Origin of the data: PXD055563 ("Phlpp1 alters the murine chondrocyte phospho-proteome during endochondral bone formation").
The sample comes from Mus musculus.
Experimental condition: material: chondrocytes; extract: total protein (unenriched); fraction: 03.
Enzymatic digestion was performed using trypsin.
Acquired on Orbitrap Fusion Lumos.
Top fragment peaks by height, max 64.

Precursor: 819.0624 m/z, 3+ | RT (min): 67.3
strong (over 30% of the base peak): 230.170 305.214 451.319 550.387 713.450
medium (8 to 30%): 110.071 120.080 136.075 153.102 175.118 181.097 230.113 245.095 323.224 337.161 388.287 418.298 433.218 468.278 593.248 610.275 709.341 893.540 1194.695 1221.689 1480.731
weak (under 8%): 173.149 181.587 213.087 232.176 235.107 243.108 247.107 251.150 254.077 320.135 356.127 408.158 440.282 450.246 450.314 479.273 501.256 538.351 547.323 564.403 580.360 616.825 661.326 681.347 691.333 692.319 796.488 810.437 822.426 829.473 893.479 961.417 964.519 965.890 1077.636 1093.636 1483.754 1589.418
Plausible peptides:
1. QAHLC(cam)VLASNC(cam)DEPM(ox)YVK(tmtpro): leaning
2. QAHLC(cam)VLASNC(cam)DEP(ox)MYVK(tmtpro): doubtful
Localization is not certain.
Source protein: Small ribosomal subunit protein eS12 (Rps12, P63323)
Species: Mus musculus
Measured neutral mass: 2454.165 Da
Annotated peaks (best match):
110.071  imm(H)
136.075  imm(Y)
245.095  PM(ox) internal
251.150  HL internal
305.214  intact tag
320.135  b3-NH3
337.161  b3
408.158  PM(ox)Y internal
433.218  b4-NH3
450.246  b4
451.319  y1
479.273  y5 2+
550.387  y2
593.248  b5-NH3
610.275  b5
681.347  a6
691.333  b6-H2O
692.319  b6-NH3
709.341  b6
713.450  y3
796.488  y4-CH4SO
822.426  b7
893.540  y5-CH4SO